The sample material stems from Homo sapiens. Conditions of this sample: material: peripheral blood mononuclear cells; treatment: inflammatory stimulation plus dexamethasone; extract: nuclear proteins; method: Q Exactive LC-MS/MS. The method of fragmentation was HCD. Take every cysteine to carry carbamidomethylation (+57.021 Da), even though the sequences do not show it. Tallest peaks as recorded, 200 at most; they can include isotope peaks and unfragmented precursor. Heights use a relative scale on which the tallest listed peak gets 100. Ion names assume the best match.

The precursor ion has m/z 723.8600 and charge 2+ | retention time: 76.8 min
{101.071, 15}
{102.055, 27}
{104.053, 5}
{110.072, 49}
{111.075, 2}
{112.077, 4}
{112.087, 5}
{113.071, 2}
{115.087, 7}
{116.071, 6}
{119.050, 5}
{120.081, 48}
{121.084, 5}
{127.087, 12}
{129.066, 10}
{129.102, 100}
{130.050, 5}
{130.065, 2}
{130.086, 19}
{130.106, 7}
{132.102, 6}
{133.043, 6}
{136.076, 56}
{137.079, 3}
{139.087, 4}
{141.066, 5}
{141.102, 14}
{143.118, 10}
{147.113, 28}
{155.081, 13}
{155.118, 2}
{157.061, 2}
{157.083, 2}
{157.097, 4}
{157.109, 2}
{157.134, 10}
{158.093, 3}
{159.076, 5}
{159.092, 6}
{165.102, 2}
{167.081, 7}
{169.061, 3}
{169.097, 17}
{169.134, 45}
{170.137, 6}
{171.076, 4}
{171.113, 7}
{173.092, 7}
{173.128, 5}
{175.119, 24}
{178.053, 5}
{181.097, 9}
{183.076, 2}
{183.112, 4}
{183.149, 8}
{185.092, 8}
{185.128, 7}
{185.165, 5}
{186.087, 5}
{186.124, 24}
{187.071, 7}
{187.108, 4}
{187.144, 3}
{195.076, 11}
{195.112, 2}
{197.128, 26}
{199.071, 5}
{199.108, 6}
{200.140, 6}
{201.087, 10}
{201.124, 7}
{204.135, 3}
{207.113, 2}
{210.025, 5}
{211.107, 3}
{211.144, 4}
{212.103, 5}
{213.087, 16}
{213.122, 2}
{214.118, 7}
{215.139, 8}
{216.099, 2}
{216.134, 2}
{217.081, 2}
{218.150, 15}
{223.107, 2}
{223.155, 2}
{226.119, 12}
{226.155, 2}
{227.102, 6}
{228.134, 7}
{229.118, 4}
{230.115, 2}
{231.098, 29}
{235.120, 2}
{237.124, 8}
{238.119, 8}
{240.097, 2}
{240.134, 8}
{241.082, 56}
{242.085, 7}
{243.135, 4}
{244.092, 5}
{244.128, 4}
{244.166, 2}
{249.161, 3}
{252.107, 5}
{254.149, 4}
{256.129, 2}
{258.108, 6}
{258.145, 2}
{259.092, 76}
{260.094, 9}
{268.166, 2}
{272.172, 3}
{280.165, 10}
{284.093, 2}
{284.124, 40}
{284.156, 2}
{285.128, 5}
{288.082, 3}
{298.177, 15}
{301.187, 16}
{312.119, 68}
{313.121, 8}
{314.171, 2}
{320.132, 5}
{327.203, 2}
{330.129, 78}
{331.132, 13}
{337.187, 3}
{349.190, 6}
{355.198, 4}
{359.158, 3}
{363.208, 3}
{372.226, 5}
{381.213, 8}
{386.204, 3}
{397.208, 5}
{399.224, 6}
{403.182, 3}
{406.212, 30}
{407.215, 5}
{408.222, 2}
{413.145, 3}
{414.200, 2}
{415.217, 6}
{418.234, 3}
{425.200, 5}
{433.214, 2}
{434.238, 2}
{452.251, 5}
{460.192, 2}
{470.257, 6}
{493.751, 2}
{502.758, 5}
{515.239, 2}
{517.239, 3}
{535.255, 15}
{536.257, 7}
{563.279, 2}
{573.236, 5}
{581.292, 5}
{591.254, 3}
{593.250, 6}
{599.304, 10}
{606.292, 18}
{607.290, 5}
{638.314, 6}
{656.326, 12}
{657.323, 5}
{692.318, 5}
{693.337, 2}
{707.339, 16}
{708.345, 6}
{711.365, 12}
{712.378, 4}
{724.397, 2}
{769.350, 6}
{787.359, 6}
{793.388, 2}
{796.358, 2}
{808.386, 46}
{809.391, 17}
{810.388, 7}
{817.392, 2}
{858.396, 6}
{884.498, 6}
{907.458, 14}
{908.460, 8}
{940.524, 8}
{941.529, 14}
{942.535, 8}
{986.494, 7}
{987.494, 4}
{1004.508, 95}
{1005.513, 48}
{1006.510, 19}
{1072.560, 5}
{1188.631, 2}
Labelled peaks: a1 (102.055); imm(M) (104.053); y1-18 (129.102); y1-17 (130.086); y1 (147.113); internal TA-18 (155.081); internal AL-28 (157.134); internal EG-28 (159.076); internal EG-18 (169.061); internal PV-28 (169.134); internal PV-28 13C (170.137); internal TA (173.092); internal EA-18 (183.076); internal LP-28 (183.149); internal AL (185.128); internal EG (187.071); internal PV (197.128); y2-18 (200.140); internal EA (201.087); y2-17 (201.124); internal LP (211.144); y2 (218.150); a2 (231.098); internal AEG-18 (240.097); b2-18 (241.082); b2-18 13C (242.085); internal AEG (258.108); b2 (259.092); b2 13C (260.094); internal PVT-18 (280.165); internal PVT (298.177); b3-18 (312.119); b3-18 13C (313.121); internal EAL (314.171); b3 (330.129); b3 13C (331.132); y3 (349.190); internal TAEG (359.158); internal PVTT (399.224); internal TTAE (403.182); y4 (406.212); y4 13C (407.215); y4 13C2 (408.222); b4-18 (425.200); internal PVTTA (470.257); y10-18(2+) (493.751); y10(2+) (502.758); y5-18 (517.239); y5 (535.255); y5 13C (536.257); internal PVTTAE (599.304); y6 (606.292); y6 13C (607.290); y7 (707.339); y7 13C (708.345); y8 (808.386); y8 13C (809.391); y8 13C2 (810.388); y9 (907.458); y9 13C (908.460); y10-18 (986.494); y10-18 13C (987.494); y10 (1004.508); y10 13C (1005.513); y10 13C2 (1006.510); y12 (1188.631)
Plausible peptides: {"EEALPVTTAEGMAK": 0.99}
Chemical formula: C61H103N15O23S
Calculated mass: 1445.7072 Da
Error: -1.2 ppm
Cleavages seen: 12 of 13
Source protein: Histone H1.10 (H1-10, Q92522)
Protein positions: 6-19
Neutral mass: 1445.705 Da
Order not shown by the fragments: none